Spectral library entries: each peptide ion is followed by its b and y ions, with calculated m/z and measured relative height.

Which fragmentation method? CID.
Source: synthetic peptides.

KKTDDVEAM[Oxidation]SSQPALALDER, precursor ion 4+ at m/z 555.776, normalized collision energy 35
- 175.119:1 <y1+>
- 237.140:1 <b4++>
- 257.197:1 <b2+>
- 266.640:4 <y4++>
- 294.653:1 <b5++>
- 296.487:1 <b8+++>
- 302.158:7 <y5++>
- 304.162:9 <y2+>
- 344.187:1 <b6++>
- 345.499:1 <b9+++>
- 358.701:15 <y6++>
- 374.510:1 <b10+++>
- 394.219:1 <y7++>
- 403.520:2 <b11+++>
- 408.709:1 <b7++>
- 419.188:25 <y3+>
- 442.745:27 <y8++>
- 444.227:4 <b8++>
- 446.206:8 <b12+++>
- 473.272:2 <b4+>
- 478.557:36 <b13+++>
- 502.236:92 <b14+++>
- 506.775:2 <y9++>
- 517.745:4 <b9++>
- 532.273:40 <y4+>
- 539.931:44 <b15+++>
- 550.291:1 <y10++>
- 561.261:4 <b10++>
- 563.610:16 <b16+++>
- 588.299:1 <b5+>
- 601.305:14 <b17+++>
- 603.310:51 <y5+>
- 667.324:2 <y12++>
- 668.806:100 <b12++>
- 682.661:3 <b19+++>
- 687.367:2 <b6+>
- 698.000:3 <y19+++>
- 702.843:2 <y13++>
- 716.394:51 <y6+>
- 717.332:22 <b13++>
- 752.851:96 <b14++>
- 767.364:1 <y14++>
- 787.431:2 <y7+>
- 809.393:35 <b15++>
- 816.410:1 <b7+>
- 816.898:1 <y15++>
- 844.912:33 <b16++>
- 874.412:1 <y16++>
- 884.484:9 <y8+>
- 887.447:1 <b8+>
- 958.967:1 <b18++>
- 982.449:1 <y18++>
- 1012.542:1 <y9+>
- 1034.482:1 <b9+>
- 1121.514:1 <b10+>
- 1208.546:1 <b11+>

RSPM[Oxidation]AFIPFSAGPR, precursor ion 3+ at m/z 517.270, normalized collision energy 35
- 165.100:1 <y3++>
- 171.100:1 <b3++>
- 175.119:2 <y1+>
- 244.135:2 <y5++>
- 244.140:2 <b2+>
- 244.618:2 <b4++>
- 272.172:26 <y2+>
- 280.136:1 <b5++>
- 329.193:10 <y3+>
- 341.193:1 <b3+>
- 353.671:21 <b6++>
- 366.195:74 <y7++>
- 400.230:5 <y4+>
- 410.213:100 <b7++>
- 422.737:7 <y8++>
- 458.739:4 <b8++>
- 487.262:6 <y5+>
- 496.272:7 <y9++>
- 532.273:2 <b9++>
- 559.266:6 <b5+>
- 575.789:8 <b10++>
- 605.308:3 <y11++>
- 611.308:11 <b11++>
- 634.331:3 <y6+>
- 639.819:4 <b12++>
- 688.345:1 <b13++>
- 697.350:1 <y13++>
- 706.334:27 <b6+>
- 731.383:85 <y7+>
- 819.418:31 <b7+>
- 844.468:2 <y8+>
- 916.471:1 <b8+>
- 991.536:1 <y9+>
- 1063.539:1 <b9+>

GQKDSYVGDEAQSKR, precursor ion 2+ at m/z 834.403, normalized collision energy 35
- 314.182:1 <b3+>
- 390.246:12 <y3+>
- 418.201:1 <b8++>
- 429.209:28 <b4+>
- 495.254:3 <y9++>
- 516.241:7 <b5+>
- 518.305:3 <y4+>
- 589.342:28 <y5+>
- 620.302:5 <y11++>
- 677.815:4 <y12++>
- 679.305:19 <b6+>
- 718.384:73 <y6+>
- 741.863:96 <y13++>
- 778.373:34 <b7+>
- 890.433:100 <y8+>
- 950.421:44 <b9+>
- 989.501:50 <y9+>
- 1079.464:12 <b10+>
- 1150.501:3 <b11+>
- 1152.564:28 <y10+>
- 1239.596:38 <y11+>
- 1278.560:2 <b12+>
- 1354.623:40 <y12+>
- 1482.718:4 <y13+>
- 1493.687:21 <b14+>

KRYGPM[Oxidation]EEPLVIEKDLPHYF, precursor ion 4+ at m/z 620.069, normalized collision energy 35
- 201.452:1 <b5+++>
- 250.464:1 <b6+++>
- 253.148:1 <b4++>
- 282.134:1 <y4++>
- 285.203:3 <b2+>
- 293.478:3 <b7+++>
- 307.161:1 <y7+++>
- 329.150:38 <y2+>
- 350.175:1 <y8+++>
- 368.843:1 <b9+++>
- 375.192:3 <b6++>
- 387.869:1 <y9+++>
- 396.190:1 <y6++>
- 406.538:1 <b10+++>
- 420.892:2 <y10+++>
- 439.560:5 <b11+++>
- 439.713:5 <b7++>
- 448.267:2 <b3+>
- 458.587:3 <y11+++>
- 460.237:10 <y7++>
- 466.208:11 <y3+>
- 477.255:3 <b12+++>
- 490.938:15 <y12+++>
- 504.234:32 <b8++>
- 505.288:9 <b4+>
- 524.759:5 <y8++>
- 533.952:24 <y13+++>
- 552.761:12 <b9++>
- 562.968:52 <b14+++>
- 563.261:52 <y4+>
- 576.966:7 <y14+++>
- 581.301:17 <y9++>
- 601.310:56 <b15+++>
- 602.341:15 <b5+>
- 609.303:28 <b10++>
- 625.978:4 <y15+++>
- 630.835:5 <y10++>
- 639.005:35 <b16+++>
- 658.837:100 <b11++>
- 671.356:16 <b17+++>
- 676.345:15 <y5+>
- 677.336:8 <y17+++>
- 687.377:5 <y11++>
- 715.379:49 <b12++>
- 735.903:68 <y12++>
- 749.376:7 <b6+>
- 771.396:27 <b19+++>
- 779.900:50 <b13++>
- 783.724:19 <y19+++>
- 791.372:45 <y6+>
- 800.424:7 <y13++>
- 843.948:8 <b14++>
- 864.946:22 <y14++>
- 878.419:3 <b7+>
- 901.461:4 <b15++>
- 919.467:14 <y7+>
- 938.464:3 <y15++>
- 958.003:5 <b16++>
- 1006.530:3 <b17++>
- 1007.461:10 <b8+>
- 1015.501:1 <y17++>
- 1048.510:11 <y8+>
- 1104.514:1 <b9+>
- 1161.594:7 <y9+>
- 1217.598:1 <b10+>
- 1260.662:1 <y10+>
- 1316.667:1 <b11+>
- 1373.746:1 <y11+>
- 1429.751:1 <b12+>
- 1470.799:1 <y12+>

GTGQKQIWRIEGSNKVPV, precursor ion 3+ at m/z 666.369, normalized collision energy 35
- 215.139:11 <y2+>
- 216.098:1 <b3+>
- 314.207:2 <y3+>
- 322.192:1 <y6++>
- 344.156:1 <b4+>
- 357.201:1 <b7++>
- 415.224:1 <y8++>
- 442.302:1 <y4+>
- 450.240:1 <b8++>
- 472.251:1 <b5+>
- 528.291:1 <b9++>
- 584.833:1 <b10++>
- 642.857:1 <y11++>
- 643.377:1 <y6+>
- 649.354:3 <b11++>
- 699.399:1 <y12++>
- 700.399:1 <y7+>
- 713.394:1 <b7+>
- 721.381:1 <b13++>
- 763.428:1 <y13++>
- 778.402:1 <b14++>
- 827.475:1 <y14++>
- 829.441:1 <y8+>
- 842.450:23 <b15++>
- 891.984:100 <b16++>
- 899.473:1 <b8+>
- 920.015:1 <y16++>
- 940.510:1 <b17++>
- 942.525:1 <y9+>
- 970.539:1 <y17++>
- 1055.574:1 <b9+>
- 1098.627:1 <y10+>
- 1168.659:1 <b10+>
- 1297.701:1 <b11+>
- 1354.723:1 <b12+>
- 1441.755:1 <b13+>
- 1555.798:1 <b14+>

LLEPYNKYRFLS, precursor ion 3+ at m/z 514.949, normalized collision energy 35
- 219.134:1 <y2+>
- 227.175:17 <b2+>
- 343.187:1 <y5++>
- 356.218:5 <b3+>
- 366.202:1 <y3+>
- 407.235:1 <y6++>
- 429.740:1 <b7++>
- 453.271:1 <b4+>
- 464.256:1 <y7++>
- 522.303:1 <y4+>
- 545.788:1 <y8++>
- 589.322:1 <b9++>
- 594.314:41 <y9++>
- 616.334:1 <b5+>
- 658.835:100 <y10++>
- 662.856:1 <b10++>
- 685.367:1 <y5+>
- 715.377:34 <y11++>
- 719.398:9 <b11++>
- 730.377:1 <b6+>
- 813.462:1 <y6+>
- 858.472:1 <b7+>
- 927.505:1 <y7+>
- 1090.568:1 <y8+>
- 1187.621:1 <y9+>

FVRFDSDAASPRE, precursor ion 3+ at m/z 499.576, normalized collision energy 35
- 148.060:1 <y1+>
- 201.111:2 <y3++>
- 202.126:1 <b3++>
- 244.627:7 <y4++>
- 247.144:2 <b2+>
- 280.145:5 <y5++>
- 304.162:1 <y2+>
- 315.664:4 <y6++>
- 333.174:2 <b5++>
- 373.177:2 <y7++>
- 376.690:3 <b6++>
- 401.214:38 <y3+>
- 403.245:3 <b3+>
- 416.693:2 <y8++>
- 434.203:22 <b7++>
- 469.722:68 <b8++>
- 474.207:3 <y9++>
- 488.246:100 <y4+>
- 505.241:2 <b9++>
- 547.741:1 <y10++>
- 548.757:20 <b10++>
- 559.283:49 <y5+>
- 597.283:1 <b11++>
- 625.792:9 <y11++>
- 630.321:8 <y6+>
- 665.341:6 <b5+>
- 675.326:4 <y12++>
- 675.333:4 <b12++>
- 745.348:2 <y7+>
- 752.373:5 <b6+>
- 832.380:1 <y8+>
- 867.400:14 <b7+>
- 938.437:9 <b8+>
- 947.406:1 <y9+>
- 1009.474:3 <b9+>
- 1096.506:1 <b10+>

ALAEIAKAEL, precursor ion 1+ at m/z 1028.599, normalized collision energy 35
- 332.182:1 <y3+>
- 385.208:9 <b4+>
- 460.277:12 <y4+>
- 498.292:15 <b5+>
- 531.314:11 <y5+>
- 569.329:27 <b6+>
- 644.398:6 <y6+>
- 697.424:76 <b7+>
- 768.461:91 <b8+>
- 773.440:3 <y7+>
- 844.477:4 <y8+>
- 897.504:100 <b9+>
- 957.562:1 <y9+>

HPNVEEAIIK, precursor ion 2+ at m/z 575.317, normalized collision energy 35
- 235.119:27 <b2+>
- 260.197:5 <y2+>
- 287.184:1 <y5++>
- 349.162:1 <b3+>
- 351.705:1 <y6++>
- 353.661:1 <b6++>
- 373.281:2 <y3+>
- 389.180:1 <b7++>
- 401.239:1 <y7++>
- 444.318:9 <y4+>
- 448.230:1 <b4+>
- 458.261:1 <y8++>
- 502.264:1 <b9++>
- 506.787:100 <y9++>
- 577.273:1 <b5+>
- 702.403:5 <y6+>
- 706.315:5 <b6+>
- 777.353:3 <b7+>
- 801.472:10 <y7+>
- 890.437:11 <b8+>
- 915.515:47 <y8+>
- 1003.521:11 <b9+>
- 1012.567:27 <y9+>

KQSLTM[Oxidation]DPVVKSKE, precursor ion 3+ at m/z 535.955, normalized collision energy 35
- 182.097:1 <y3++>
- 229.142:1 <b4++>
- 246.145:1 <y4++>
- 257.161:2 <b2+>
- 276.155:1 <y2+>
- 279.666:1 <b5++>
- 295.679:3 <y5++>
- 344.193:5 <b3+>
- 345.213:2 <y6++>
- 353.184:1 <b6++>
- 363.187:5 <y3+>
- 393.740:100 <y7++>
- 410.697:3 <b7++>
- 451.253:4 <y8++>
- 457.277:2 <b4+>
- 459.223:3 <b8++>
- 491.282:10 <y4+>
- 508.758:8 <b9++>
- 524.771:7 <y9++>
- 558.292:3 <b10++>
- 558.325:3 <b5+>
- 575.295:5 <y10++>
- 590.351:28 <y5+>
- 622.339:1 <b11++>
- 631.837:2 <y11++>
- 665.855:5 <b12++>
- 675.353:17 <y12++>
- 689.419:8 <y6+>
- 705.360:2 <b6+>
- 729.903:25 <b13++>
- 739.382:42 <y13++>
- 786.472:17 <y7+>
- 820.387:52 <b7+>
- 901.499:3 <y8+>
- 917.440:1 <b8+>
- 1016.508:2 <b9+>
- 1048.534:1 <y9+>
- 1115.577:2 <b10+>
- 1149.582:1 <y10+>
- 1243.672:1 <b11+>
- 1262.666:1 <y11+>
- 1330.703:1 <b12+>

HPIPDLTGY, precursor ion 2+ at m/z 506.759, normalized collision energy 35
- 182.081:42 <y1+>
- 223.132:1 <b4++>
- 235.119:8 <b2+>
- 239.103:60 <y2+>
- 337.187:1 <b6++>
- 340.150:23 <y3+>
- 348.203:18 <b3+>
- 387.711:3 <b7++>
- 416.222:8 <b8++>
- 445.256:1 <b4+>
- 453.234:4 <y4+>
- 560.283:3 <b5+>
- 568.261:1 <y5+>
- 665.314:19 <y6+>
- 673.367:33 <b6+>
- 774.414:100 <b7+>
- 778.398:6 <y7+>
- 831.436:85 <b8+>
- 875.451:1 <y8+>

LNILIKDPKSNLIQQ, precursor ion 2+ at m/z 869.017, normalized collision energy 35
- 275.135:2 <y2+>
- 341.218:17 <b3+>
- 388.219:1 <y3+>
- 454.284:18 <b8++>
- 454.302:18 <b4+>
- 464.267:1 <y8++>
- 501.303:1 <y4+>
- 567.386:14 <b5+>
- 585.828:1 <y10++>
- 615.346:1 <y5+>
- 618.869:1 <b11++>
- 642.370:1 <y11++>
- 675.411:1 <b12++>
- 695.481:3 <b6+>
- 698.912:5 <y12++>
- 702.378:2 <y6+>
- 731.953:4 <b13++>
- 755.454:6 <y13++>
- 795.983:71 <b14++>
- 810.508:74 <b7+>
- 812.475:8 <y14++>
- 830.473:4 <y7+>
- 907.561:1 <b8+>
- 927.526:100 <y8+>
- 1035.656:4 <b9+>
- 1042.553:20 <y9+>
- 1122.688:4 <b10+>
- 1170.648:25 <y10+>
- 1236.731:3 <b11+>
- 1283.732:11 <y11+>
- 1349.815:7 <b12+>
- 1396.816:3 <y12+>
- 1462.899:27 <b13+>
- 1509.900:1 <y13+>
- 1590.958:1 <b14+>

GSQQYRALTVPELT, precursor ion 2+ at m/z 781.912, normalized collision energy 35
- 233.150:1 <y2+>
- 273.119:1 <b3+>
- 362.192:1 <y3+>
- 396.193:1 <b7++>
- 401.178:1 <b4+>
- 452.735:1 <b8++>
- 459.245:60 <y4+>
- 500.295:1 <y9++>
- 503.259:1 <b9++>
- 552.793:1 <b10++>
- 558.313:4 <y5+>
- 564.241:1 <b5+>
- 581.827:1 <y10++>
- 601.320:1 <b11++>
- 659.361:2 <y6+>
- 665.841:2 <b12++>
- 709.886:1 <y12++>
- 720.342:1 <b6+>
- 722.383:9 <b13++>
- 753.402:1 <y13++>
- 772.445:1 <y7+>
- 791.379:1 <b7+>
- 843.482:1 <y8+>
- 904.464:6 <b8+>
- 999.583:1 <y9+>
- 1005.511:5 <b9+>
- 1104.580:100 <b10+>
- 1162.647:1 <y10+>
- 1201.632:1 <b11+>
- 1290.705:1 <y11+>
- 1330.675:1 <b12+>
- 1443.759:1 <b13+>

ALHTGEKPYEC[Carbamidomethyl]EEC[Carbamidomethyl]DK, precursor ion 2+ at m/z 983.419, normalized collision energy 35
- 322.187:6 <b3+>
- 422.170:8 <y3+>
- 423.235:5 <b4+>
- 480.257:2 <b5+>
- 551.213:7 <y4+>
- 609.299:17 <b6+>
- 615.226:1 <y9++>
- 643.795:2 <b11++>
- 679.274:1 <y10++>
- 680.256:4 <y5+>
- 708.317:2 <b12++>
- 737.394:24 <b7+>
- 772.838:3 <b13++>
- 822.829:9 <y13++>
- 834.447:1 <b8+>
- 840.286:14 <y6+>
- 852.853:5 <b14++>
- 891.359:51 <y14++>
- 910.367:26 <b15++>
- 969.329:5 <y7+>
- 997.510:4 <b9+>
- 1126.553:13 <b10+>
- 1132.392:2 <y8+>
- 1229.445:100 <y9+>
- 1286.583:4 <b11+>
- 1357.540:25 <y10+>
- 1415.626:14 <b12+>
- 1486.583:4 <y11+>
- 1543.604:25 <y12+>
- 1544.669:19 <b13+>
- 1644.652:17 <y13+>
- 1704.699:3 <b14+>
- 1781.711:1 <y14+>
- 1819.726:2 <b15+>